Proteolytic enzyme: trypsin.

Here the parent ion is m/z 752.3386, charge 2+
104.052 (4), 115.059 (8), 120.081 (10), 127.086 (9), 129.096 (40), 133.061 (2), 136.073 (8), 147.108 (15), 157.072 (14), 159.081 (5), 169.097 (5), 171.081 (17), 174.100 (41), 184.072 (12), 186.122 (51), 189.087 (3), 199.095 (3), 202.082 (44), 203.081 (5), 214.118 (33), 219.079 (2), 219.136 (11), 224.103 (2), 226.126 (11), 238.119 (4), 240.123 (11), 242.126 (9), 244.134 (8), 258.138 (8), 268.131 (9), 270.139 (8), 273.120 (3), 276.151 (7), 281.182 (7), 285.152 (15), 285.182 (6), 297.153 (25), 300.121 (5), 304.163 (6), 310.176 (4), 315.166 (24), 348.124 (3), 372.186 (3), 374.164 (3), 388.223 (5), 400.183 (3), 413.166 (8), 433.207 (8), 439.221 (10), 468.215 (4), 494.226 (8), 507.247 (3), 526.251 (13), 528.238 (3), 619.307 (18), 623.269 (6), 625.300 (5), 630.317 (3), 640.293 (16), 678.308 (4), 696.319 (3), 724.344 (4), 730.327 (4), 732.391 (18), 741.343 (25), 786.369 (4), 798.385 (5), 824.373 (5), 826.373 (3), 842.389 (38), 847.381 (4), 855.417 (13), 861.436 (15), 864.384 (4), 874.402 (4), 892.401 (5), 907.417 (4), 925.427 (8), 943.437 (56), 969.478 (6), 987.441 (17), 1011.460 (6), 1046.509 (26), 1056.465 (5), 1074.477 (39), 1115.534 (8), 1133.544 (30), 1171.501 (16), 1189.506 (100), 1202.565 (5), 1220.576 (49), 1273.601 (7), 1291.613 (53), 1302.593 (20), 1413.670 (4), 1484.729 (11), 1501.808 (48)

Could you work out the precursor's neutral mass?
With 1.00728 as the proton mass, (m/z − 1.00728) × 2 = 1502.663 Da.

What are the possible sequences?
NSIDMTTTNSYEK [0.99]

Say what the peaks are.
104.052 M immonium
184.072 b2-H2O
202.082 b2
297.153 b3-H2O
315.166 b3
348.124 internal DMT
413.166 b4-NH3
439.221 y3
526.251 y4
623.269 y5-NH3
640.293 y5
741.343 y6
824.373 y7-H2O
842.389 y7
864.384 b8
925.427 y8-H2O
943.437 y8
1056.465 y9-H2O
1074.477 y9
1171.501 y10-H2O
1189.506 y10
1302.593 y11
Another precursor seems to contribute: NVASSGQELSVEER, charge 2, m/z 752.87; its peaks: b2 214.118, y2 304.163, b4 372.186, y3 433.207, y5 619.307, y6 732.391, y7 861.436, y9 1046.509, y10 1133.544, y11 1220.576, y12 1291.613